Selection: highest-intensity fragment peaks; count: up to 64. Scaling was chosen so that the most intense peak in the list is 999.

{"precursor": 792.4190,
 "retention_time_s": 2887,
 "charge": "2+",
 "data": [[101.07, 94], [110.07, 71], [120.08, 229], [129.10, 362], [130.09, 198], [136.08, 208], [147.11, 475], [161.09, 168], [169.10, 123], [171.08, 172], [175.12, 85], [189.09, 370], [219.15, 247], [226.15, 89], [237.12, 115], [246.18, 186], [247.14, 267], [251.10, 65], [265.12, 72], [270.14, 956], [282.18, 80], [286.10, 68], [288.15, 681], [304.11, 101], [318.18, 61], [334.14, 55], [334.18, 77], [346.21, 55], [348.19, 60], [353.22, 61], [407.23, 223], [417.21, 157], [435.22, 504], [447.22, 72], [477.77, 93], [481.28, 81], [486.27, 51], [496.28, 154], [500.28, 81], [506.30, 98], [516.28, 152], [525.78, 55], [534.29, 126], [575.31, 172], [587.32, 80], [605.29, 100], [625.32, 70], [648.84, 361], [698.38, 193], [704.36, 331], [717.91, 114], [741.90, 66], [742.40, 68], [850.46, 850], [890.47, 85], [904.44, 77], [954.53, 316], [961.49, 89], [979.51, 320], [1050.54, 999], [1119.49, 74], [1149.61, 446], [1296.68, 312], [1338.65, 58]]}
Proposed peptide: TSVFVAEPKESYVK (high, 99%)
Modifications: none | Chemical formula: C73H114N16O23 | Intensity explained: 85% | Source protein: Myosin-8 (MYH8, P13535) | Position in protein: 38-51 | Taxon: Homo sapiens | Observed mass: 1582.823 Da
Annotated peaks:
m/z 1050.54: y9
m/z 270.14: b3-H2O
m/z 850.46: y7
m/z 288.15: b3
m/z 435.22: b4
m/z 147.11: y1
m/z 1149.61: y10
m/z 189.09: b2
m/z 129.10: y1-H2O
m/z 648.84: y11++
m/z 704.36: int. PKESYV
m/z 979.51: y8
m/z 1296.68: y11
m/z 247.14: int. VF
m/z 219.15: int. VF-CO
m/z 120.08: imm(F)
m/z 407.23: a4
m/z 136.08: imm(Y)
m/z 130.09: y1-NH3
m/z 698.38: y12++
m/z 246.18: y2
m/z 575.31: y10++
m/z 171.08: b2-H2O
m/z 161.09: a2
m/z 417.21: b4-H2O
m/z 496.28: y4
m/z 516.28: b5-H2O
m/z 534.29: b5
m/z 605.29: int. PKESY
m/z 506.30: a5
m/z 961.49: y8-H2O
m/z 226.15: int. PK
m/z 587.32: b6-H2O
m/z 334.18: int. SVF
m/z 447.22: int. FVAE
m/z 625.32: y5
m/z 742.40: y13++ M+1
m/z 741.90: y13++
m/z 251.10: int. SY
m/z 318.18: int. FVA
m/z 1338.65: b12
m/z 346.21: int. VFV
m/z 525.78: y9++

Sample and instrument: Material from Homo sapiens was analysed. Conditions of this sample: method: strong cation exchange fractionation; extract: strong cation exchange peptide fraction; fraction: SCX fraction 5. The digest was prepared with trypsin. The method of fragmentation was HCD.